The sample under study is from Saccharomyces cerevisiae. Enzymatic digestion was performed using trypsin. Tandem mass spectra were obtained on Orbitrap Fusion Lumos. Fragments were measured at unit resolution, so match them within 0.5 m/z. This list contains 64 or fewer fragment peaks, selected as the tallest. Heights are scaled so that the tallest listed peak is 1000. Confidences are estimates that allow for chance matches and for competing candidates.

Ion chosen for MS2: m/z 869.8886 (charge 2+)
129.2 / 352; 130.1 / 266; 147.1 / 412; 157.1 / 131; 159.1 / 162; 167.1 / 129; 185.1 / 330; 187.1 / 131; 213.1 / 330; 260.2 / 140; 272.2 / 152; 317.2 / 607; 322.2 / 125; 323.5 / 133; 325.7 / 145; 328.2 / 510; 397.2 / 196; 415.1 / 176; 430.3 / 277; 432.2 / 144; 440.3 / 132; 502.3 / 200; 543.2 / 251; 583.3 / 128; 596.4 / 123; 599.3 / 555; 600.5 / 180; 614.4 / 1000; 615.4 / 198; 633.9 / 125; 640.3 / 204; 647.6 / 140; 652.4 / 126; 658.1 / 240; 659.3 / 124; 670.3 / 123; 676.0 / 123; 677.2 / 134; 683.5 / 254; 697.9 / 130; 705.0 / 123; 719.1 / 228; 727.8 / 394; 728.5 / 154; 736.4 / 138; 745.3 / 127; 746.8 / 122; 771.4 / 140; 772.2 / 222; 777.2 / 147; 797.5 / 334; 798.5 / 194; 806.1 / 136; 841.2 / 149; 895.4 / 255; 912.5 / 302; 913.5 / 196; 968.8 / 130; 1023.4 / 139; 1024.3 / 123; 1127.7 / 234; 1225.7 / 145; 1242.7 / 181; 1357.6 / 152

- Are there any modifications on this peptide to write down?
  Yes, the peptide is modified: phosphorylation on S10.

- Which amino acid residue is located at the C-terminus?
  The residue is lysine (K).

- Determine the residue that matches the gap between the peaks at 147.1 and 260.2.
  That is a gap of 113.1, so it matches leucine or isoleucine (L/I) (residue mass 113.1).

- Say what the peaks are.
  - y_1-H2O, 129.2
- y_1, 147.1
- a_2, 159.1
- b_2, 187.1
- y_2, 260.2
- y_3, 317.2
- y_4, 430.3
- b_6-H2O, 583.3
- y_6-H2O, 596.4
- y_6, 614.4
- y_6 isotope, 615.4
- y_7-H3PO4, 683.5
- y_14-H3PO4 2+, 727.8
- y_13 2+, 728.5
- y_15-H3PO4 2+, 771.4
- y_8-H3PO4, 797.5
- y_8-H3PO4 isotope, 798.5
- y_8, 895.4
- y_9-H3PO4, 912.5
- y_9-H3PO4 isotope, 913.5
- y_11-H3PO4, 1127.7
- y_11, 1225.7
- y_13-H3PO4, 1357.6

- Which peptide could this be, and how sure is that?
  VSPDDSQDNS(ph)PSLGIK
Conf.: 0.98

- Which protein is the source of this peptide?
  Sphingoid long chain base kinase 4 (LCB4, Q12246), residues 149 to 164.

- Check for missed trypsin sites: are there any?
  The peptide contains none.

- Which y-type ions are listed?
  y1, y2, y3, y4, y6, y8, y11 and y13.